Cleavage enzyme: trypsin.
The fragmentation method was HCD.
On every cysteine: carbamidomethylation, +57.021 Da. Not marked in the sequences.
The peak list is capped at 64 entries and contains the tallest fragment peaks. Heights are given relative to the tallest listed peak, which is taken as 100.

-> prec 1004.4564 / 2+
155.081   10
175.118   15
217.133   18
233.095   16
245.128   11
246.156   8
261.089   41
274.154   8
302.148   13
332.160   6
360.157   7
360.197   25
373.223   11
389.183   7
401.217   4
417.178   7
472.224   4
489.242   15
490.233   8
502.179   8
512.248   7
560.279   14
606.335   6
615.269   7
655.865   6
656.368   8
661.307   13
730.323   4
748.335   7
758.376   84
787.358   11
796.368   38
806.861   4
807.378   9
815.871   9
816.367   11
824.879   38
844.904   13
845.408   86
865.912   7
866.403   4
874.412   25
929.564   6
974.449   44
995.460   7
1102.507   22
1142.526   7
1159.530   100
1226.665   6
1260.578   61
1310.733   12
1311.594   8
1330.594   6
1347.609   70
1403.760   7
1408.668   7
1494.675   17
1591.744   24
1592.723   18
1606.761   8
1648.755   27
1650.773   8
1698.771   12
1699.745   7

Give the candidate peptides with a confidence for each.
MEVGPFSTGQESPTAENAR (99%)

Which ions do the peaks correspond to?
y1 +R: 175.118
y2 +A: 246.156
y3 +N: 360.197
y4 +E: 489.242
y5 +A: 560.279
y7 +PT: 758.376
y8 +S: 845.408
y9 +E: 974.449
y10 +Q: 1102.507
y11 +G: 1159.530
y12 +T: 1260.578
y14 +FS: 1494.675
y15^2 +P: 796.368
y16 +G: 1648.755
y16^2: 824.879
y17^2 +V: 874.412
b2 +ME: 261.089
b3 +V: 360.157
b4 +G: 417.178
b7 +PFS: 748.335
y13-NH3: 1330.594
y15-H2O^2: 787.358
y16-H2O^2: 815.871
y16-NH3^2: 816.367
b7-H2O: 730.323
a2: 233.095
a3: 332.160
a4: 389.183
internal GP: 155.081
internal PF-CO: 217.133
internal PF: 245.128
internal GPF: 302.148
internal VGPF: 401.217

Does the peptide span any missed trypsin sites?
No missed cleavages.

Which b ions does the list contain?
b2, b3, b4 and b7.

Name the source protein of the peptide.
Ribosomal biogenesis protein LAS1L (LAS1L, Q9Y4W2), residues 606 to 624.